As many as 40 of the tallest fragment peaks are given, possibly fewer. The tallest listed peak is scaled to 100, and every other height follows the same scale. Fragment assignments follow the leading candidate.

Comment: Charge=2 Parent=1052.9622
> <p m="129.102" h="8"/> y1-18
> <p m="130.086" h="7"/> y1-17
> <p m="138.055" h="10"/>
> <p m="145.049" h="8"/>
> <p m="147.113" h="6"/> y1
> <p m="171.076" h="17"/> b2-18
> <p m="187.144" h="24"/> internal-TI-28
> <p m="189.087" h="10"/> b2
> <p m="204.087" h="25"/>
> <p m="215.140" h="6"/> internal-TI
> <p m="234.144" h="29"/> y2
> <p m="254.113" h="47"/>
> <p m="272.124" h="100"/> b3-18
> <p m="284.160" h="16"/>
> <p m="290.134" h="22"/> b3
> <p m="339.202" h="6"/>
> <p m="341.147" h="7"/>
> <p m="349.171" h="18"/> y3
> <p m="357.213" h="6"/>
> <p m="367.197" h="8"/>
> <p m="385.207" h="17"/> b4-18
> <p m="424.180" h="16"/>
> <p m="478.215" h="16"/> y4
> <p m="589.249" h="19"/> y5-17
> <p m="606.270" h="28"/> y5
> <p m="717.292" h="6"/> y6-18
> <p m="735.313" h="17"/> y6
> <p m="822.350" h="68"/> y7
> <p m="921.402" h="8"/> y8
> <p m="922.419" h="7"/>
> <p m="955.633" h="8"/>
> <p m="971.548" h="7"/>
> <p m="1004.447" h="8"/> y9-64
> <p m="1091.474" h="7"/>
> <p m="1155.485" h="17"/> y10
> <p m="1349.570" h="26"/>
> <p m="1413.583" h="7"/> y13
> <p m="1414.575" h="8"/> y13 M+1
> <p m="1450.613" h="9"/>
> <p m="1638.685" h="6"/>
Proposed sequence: TSTISTTGSNSM[Oxidation]VSEQEDSK
Conf.: 99%
Calculated mass: 2103.9114 Da
Error: -0.7 ppm
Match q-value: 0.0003
Protein match: pyruvate, phosphate dikinase (PPdK, B7G585)
Protein positions: 89-108
Taxon: Phaeodactylum tricornutum
Neutral mass: 2103.910 Da

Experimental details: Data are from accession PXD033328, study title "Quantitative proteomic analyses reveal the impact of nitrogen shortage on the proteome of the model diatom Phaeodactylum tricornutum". The sample was prepared from Phaeodactylum tricornutum. Recorded for this sample: strain: Pt1 CCMP2561; material: cells; time: 7 days. Enzyme: trypsin. Instrument used: Q Exactive HF. Fragmentation used: HCD.